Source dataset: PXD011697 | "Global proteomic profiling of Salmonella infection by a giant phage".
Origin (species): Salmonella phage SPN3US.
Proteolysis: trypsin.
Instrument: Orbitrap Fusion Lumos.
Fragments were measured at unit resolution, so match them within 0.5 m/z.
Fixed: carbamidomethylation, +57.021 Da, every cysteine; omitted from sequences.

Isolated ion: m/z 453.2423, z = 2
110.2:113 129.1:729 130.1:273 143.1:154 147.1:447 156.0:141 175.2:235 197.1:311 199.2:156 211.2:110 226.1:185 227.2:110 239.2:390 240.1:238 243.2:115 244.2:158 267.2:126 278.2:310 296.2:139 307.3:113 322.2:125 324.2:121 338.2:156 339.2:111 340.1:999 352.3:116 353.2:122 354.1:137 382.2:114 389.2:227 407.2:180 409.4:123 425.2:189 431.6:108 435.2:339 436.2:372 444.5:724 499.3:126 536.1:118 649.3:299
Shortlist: {"QKLEEMK": "99%"}
Backbone bonds with an ion: 5 of 6
Observed mass: 904.470 Da
Stretches of unproven order: Q1-K2
Matched peaks: 147.1 (y(1)+) | 278.2 (y(2)+) | 407.2 (y(3)+) | 536.1 (y(4)+) | 649.3 (y(5)+) | 499.3 (b(4)+) | 129.1 (y(1)-H2O+) | 239.2 (b(2)-H2O+) | 352.3 (b(3)-H2O+) | 353.2 (b(3)-NH3+) | 389.2 (y(3)-H2O+ or y(6)++) | 444.5 (prec-H2O++)